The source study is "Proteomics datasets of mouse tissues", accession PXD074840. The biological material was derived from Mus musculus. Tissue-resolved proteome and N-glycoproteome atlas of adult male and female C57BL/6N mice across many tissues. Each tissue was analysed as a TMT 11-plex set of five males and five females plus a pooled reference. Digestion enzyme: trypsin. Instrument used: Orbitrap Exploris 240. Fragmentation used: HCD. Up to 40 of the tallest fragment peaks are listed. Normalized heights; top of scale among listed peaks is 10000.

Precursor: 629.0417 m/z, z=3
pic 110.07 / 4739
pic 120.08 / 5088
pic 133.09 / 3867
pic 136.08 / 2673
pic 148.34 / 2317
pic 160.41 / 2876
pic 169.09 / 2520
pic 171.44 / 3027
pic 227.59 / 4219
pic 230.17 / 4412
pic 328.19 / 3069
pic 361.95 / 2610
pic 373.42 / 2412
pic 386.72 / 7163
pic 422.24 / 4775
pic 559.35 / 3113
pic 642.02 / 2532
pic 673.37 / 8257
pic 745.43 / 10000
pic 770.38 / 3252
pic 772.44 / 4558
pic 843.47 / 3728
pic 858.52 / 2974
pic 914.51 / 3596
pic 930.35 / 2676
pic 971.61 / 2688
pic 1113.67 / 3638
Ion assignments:
559.35,y5
745.43,y6 +W
858.52,y7 +L
971.61,y8 +L
1113.67,y10 +AA
673.37,b5
772.44,b6 +V
843.47,b7 +A
914.51,b8 +A
230.17,cleaved tag
Proposed peptides:
1) (tmt)-EAATAVAALLWALVTR [90%]
Chemical formula: C84[13C]4H146N21[15N]O23; Calculated monoisotopic mass: 1884.1036 Da; Error: -0.2 ppm; Matched intensity: 44%; Bonds covered: 7 of 15; From protein: Ryanodine receptor 1 (Ryr1, E9PZQ0); Location: 4324-4339